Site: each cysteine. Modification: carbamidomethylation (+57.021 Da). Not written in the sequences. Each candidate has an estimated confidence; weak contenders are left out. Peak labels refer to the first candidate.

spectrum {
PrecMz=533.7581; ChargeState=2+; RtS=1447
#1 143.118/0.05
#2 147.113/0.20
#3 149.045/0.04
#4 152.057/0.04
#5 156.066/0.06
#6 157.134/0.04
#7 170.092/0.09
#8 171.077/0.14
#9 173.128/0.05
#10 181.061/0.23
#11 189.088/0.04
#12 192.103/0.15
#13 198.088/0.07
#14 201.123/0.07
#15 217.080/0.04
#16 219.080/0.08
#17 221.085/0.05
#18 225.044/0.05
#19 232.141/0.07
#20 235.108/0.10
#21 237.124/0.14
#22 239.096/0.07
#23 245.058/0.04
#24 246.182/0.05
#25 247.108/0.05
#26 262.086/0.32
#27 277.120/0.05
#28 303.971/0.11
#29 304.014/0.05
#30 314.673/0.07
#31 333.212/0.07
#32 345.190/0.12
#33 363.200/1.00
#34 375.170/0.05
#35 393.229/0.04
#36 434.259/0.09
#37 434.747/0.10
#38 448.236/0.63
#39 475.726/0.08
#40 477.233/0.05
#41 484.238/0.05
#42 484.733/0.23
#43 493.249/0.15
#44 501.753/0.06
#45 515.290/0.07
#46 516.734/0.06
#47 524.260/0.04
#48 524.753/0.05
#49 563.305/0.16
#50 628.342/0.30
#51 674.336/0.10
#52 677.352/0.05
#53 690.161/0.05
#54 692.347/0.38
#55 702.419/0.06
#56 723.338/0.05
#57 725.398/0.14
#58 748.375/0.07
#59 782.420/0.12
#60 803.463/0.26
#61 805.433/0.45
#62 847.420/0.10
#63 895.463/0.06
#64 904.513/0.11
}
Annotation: 147.113 -> y(1) | 198.088 -> b(2)-CH4SO | 245.058 -> b(2)-NH3 | 246.182 -> y(2) | 262.086 -> b(2) | 333.212 -> y(3) | 375.170 -> b(3) | 434.259 -> y(4) | 524.753 -> precursor-H2O 2+ | 563.305 -> y(5) | 674.336 -> y(6)-H2O | 692.347 -> y(6) | 805.433 -> y(7)
Match: NM[+15.9949]LEETSVK - confident
Chemical formula: C43H75N11O18S
Intensity explained: 25%
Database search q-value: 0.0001
Protein: Epidermal growth factor receptor pathway substrate 15 (EPS15, A0A3Q1NM87)
Species: Bos taurus
Neutral mass: 1065.502 Da
Order not shown by the fragments: N1-M2

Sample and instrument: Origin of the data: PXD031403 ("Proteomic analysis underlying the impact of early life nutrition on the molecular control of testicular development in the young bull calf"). The sample analysed here came from Bos taurus. Conditions of this sample: material: testes parenchyma. Protease used: trypsin. MS instrument: Q Exactive | fragmentation: HCD.